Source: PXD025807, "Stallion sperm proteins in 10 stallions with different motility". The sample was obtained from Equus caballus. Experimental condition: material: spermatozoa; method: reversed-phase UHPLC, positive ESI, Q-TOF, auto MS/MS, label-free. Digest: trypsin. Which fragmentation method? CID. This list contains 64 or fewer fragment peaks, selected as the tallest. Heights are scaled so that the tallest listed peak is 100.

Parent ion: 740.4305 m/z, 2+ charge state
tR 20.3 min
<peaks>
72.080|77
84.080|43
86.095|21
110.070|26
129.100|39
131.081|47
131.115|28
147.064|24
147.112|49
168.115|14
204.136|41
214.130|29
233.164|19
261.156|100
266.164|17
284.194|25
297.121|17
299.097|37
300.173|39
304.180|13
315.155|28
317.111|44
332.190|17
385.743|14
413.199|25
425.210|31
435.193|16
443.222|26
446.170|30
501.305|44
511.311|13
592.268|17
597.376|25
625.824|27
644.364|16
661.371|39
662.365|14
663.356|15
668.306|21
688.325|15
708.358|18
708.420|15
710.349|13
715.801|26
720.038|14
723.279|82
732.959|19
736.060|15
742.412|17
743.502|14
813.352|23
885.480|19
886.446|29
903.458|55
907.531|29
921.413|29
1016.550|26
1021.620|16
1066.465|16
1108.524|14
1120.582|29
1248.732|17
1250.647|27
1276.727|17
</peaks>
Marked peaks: [(72.08, "immonium V"), (84.08, "immonium K-NH3"), (86.10, "immonium L/I"), (129.10, "y1-H2O"), (147.11, "y1"), (204.14, "y2"), (214.13, "b2"), (261.16, "y3"), (332.19, "y4"), (443.22, "y5-NH3"), (644.36, "y7"), (907.53, "b9"), (1248.73, "y13-H2O"), (1276.73, "b13")]
Rank 1: GRPVLELAALQAGGK [0.90]
Modifications: none; Molecular formula: C65H114N20O19; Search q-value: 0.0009; Organism: Equus caballus; Precursor neutral mass: 1478.846 Da; Order not shown by the fragments: G1-R2, P3-A8, L10-Q11